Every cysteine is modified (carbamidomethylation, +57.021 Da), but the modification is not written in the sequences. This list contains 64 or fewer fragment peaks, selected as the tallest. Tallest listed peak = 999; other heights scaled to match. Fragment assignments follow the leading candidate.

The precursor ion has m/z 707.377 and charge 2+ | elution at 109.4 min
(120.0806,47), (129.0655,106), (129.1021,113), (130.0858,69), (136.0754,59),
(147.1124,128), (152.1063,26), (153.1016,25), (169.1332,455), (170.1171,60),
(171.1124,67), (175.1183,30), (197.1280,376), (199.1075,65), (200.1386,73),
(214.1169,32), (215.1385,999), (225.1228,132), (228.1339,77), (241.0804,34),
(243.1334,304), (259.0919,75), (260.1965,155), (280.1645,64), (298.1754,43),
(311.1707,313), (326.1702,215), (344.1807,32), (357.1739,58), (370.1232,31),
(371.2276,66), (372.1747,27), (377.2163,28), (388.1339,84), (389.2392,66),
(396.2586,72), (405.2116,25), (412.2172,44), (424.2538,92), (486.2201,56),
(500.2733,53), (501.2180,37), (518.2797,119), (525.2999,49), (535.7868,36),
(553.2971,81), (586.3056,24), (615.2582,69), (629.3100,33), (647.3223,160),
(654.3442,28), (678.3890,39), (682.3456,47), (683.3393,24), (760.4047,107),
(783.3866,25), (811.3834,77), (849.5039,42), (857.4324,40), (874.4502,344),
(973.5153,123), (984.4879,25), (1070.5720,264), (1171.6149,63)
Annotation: 129.1021 y1-H2O | 130.0858 y1-NH3 | 147.1124 y1 | 169.1332 int(PV-CO) | 171.1124 int(TP-CO) | 197.1280 int(PV) | 199.1075 int(TP) | 200.1386 int(NI-CO) | 214.1169 int(VN) | 215.1385 a2 | 225.1228 b2-H2O | 228.1339 int(NI) | 241.0804 int(EE-H2O) | 243.1334 b2 | 259.0919 int(EE) | 260.1965 y2 | 280.1645 int(TPV-H2O) | 298.1754 int(TPV) | 311.1707 int(PVN) | 326.1702 b3-H2O | 344.1807 b3 | 357.1739 int(NIE) | 370.1232 int(EEE-H2O) | 371.2276 y3-H2O | 372.1747 int(IEE) | 388.1339 int(EEE) | 389.2392 y3 | 412.2172 int(TPVN) | 424.2538 int(PVNI) | 486.2201 int(NIEE) | 500.2733 y4-H2O | 501.2180 int(IEEE) | 518.2797 y4 | 535.7868 y9(2+) | 553.2971 int(PVNIE) | 586.3056 y10(2+) | 629.3100 y5-H2O | 647.3223 y5 | 654.3442 b6 | 760.4047 y6 | 857.4324 y7-NH3 | 874.4502 y7 | 973.5153 y8 | 1070.5720 y9 | 1171.6149 y10
Ranking:
- EITPVNIEEELK: confident
Mods: none | Matched intensity: 87% | Bonds covered: 10 of 11 | Protein match: DNA gyrase subunit A (gyrA, B4EZ29) | Protein positions: 7-18 | Protein's organism: Proteus mirabilis

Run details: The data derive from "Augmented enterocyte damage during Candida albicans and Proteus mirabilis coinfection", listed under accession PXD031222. Species listed for the study: Candida albicans and Proteus mirabilis HI4320. The sample: strain: HI4320; medium: KBM cell culture medium; treatment: none (unconditioned medium); time: 5 h. Proteins were proteolysed with trypsin. Instrument: Q Exactive HF.